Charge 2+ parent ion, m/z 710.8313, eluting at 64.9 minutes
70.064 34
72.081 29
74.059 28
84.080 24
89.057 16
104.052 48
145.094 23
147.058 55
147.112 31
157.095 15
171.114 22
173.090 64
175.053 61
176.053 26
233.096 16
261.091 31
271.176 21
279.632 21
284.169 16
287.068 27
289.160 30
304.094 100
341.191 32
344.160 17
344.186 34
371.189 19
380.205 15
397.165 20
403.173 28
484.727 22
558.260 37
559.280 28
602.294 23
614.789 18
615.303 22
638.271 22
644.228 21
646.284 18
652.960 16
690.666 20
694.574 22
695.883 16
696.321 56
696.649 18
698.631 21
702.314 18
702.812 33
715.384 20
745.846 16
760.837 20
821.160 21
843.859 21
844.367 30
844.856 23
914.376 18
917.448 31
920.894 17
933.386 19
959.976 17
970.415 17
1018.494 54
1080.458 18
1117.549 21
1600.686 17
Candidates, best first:
  (carb)-MEVTDSLNFGHK [85%]
Modifications: carbamylation on the N-terminus; Monoisotopic mass: 1419.6453 Da; Error: +2.0 ppm; Share of listed intensity explained: 41%; Source protein: Acetyl transferase (hat-1, I3R862); Position in protein: 1-12; Organism: Haloferax mediterranei; Measured neutral mass: 1419.648 Da
Assigned peaks: 72.081 = imm. V | 74.059 = imm. T | 84.080 = imm. K-NH3 | 104.052 = imm. M | 147.058 = a1 | 147.112 = y1 | 175.053 = b1 | 284.169 = y2 | 304.094 = b2 | 341.191 = y3 | 559.280 = y10++ | 602.294 = y5 | 614.789 = y11-H2O++ | 615.303 = y11-NH3++ | 702.314 = prec-NH3++ | 715.384 = y6 | 917.448 = y8 | 933.386 = b8 | 1018.494 = y9 | 1080.458 = b9 | 1117.549 = y10

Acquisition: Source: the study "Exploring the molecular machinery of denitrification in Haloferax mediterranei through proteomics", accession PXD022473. This sample is of Haloferax mediterranei ATCC 33500 origin. Digestion was done with trypsin. Acquired with CID fragmentation.